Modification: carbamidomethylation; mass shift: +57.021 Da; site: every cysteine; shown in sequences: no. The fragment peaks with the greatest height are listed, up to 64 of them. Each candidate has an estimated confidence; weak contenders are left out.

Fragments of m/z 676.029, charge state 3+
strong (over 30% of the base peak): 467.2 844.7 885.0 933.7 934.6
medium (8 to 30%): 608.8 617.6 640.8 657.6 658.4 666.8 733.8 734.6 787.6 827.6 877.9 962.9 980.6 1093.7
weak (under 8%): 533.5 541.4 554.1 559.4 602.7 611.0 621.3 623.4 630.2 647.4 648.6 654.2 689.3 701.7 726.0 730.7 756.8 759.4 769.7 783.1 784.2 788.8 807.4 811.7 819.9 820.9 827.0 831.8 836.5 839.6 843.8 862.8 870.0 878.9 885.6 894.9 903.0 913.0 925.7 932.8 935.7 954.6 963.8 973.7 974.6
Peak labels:
- 836.5: y6
- 933.7: y7 +P
- 467.2: y7²⁺
- 734.6: y12²⁺
- 827.6: y14²⁺ +SV
- 885.0: y15²⁺ +D
- 934.6: y16²⁺ +V
- 559.4: b6
- 658.4: b7 +V
- 844.7: b9 +AD
- 980.6: b10 +K[Label:13C(6)15N(2)]
- 1093.7: b11 +L
- 541.4: b6-H2O
Likeliest peptide: SAVDSVVADK[Label:13C(6)15N(2)]LPFYLEEK[Label:13C(6)15N(2)] (secure)
Mods: a heavy SILAC label on K10 and a heavy SILAC label on K18 | Elemental formula: C80[13C]12H144N16[15N]4O30 | Intensity explained: 57% | Cleavages seen: 9 of 17 | Neutral mass: 2025.065 Da | Order not fixed by the main ion series: S1-A2, S5-V6, A8-D9, F13-K18

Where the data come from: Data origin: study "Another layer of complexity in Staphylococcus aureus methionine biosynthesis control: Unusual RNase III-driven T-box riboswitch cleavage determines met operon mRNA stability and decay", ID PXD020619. Derived from Staphylococcus aureus subsp. aureus str. Newman. The proteins had been digested by trypsin. Fragmentation: CID. The fragment scans are low resolution (about ±0.5 m/z).